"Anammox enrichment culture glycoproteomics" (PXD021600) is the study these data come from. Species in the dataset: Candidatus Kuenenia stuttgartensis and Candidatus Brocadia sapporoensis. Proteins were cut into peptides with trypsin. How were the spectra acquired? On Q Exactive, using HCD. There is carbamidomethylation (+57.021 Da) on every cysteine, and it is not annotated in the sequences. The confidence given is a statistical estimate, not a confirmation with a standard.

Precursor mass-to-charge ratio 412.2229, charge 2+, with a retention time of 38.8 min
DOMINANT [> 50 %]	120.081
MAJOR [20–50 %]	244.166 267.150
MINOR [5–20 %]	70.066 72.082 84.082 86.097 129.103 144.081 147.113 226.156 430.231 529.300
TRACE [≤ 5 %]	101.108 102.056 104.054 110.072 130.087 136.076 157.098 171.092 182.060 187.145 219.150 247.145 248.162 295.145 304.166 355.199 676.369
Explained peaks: y1 147.113; y2 244.166; y4 430.231; y5 529.300; y6 676.369; b2 295.145; y1-18 129.103; y1-17 130.087; y2-18 226.156; y3-18 355.199; a2 267.150; int VG 157.098; int FV-28 219.150; int FV 247.145; int FVG 304.166; imm P 70.066; imm V 72.082; imm K-17 84.082; imm K 101.108; imm E 102.056; imm F 120.081
Suggested sequence: FFVGEPK (prob. 99%)
Mods: none
Molecular formula: C41H58N8O10
Calculated mass: 822.4276 Da
Intensity explained: 90%
Bonds covered: 5 of 6
Protein match: Similar to the Rieske Protein II of bc1 complex (qcrB, Q1Q5P2)
Position in protein: 67-73
Species: Kuenenia stuttgartiensis
Observed mass: 822.431 Da
Stretches of unproven order: G4-E5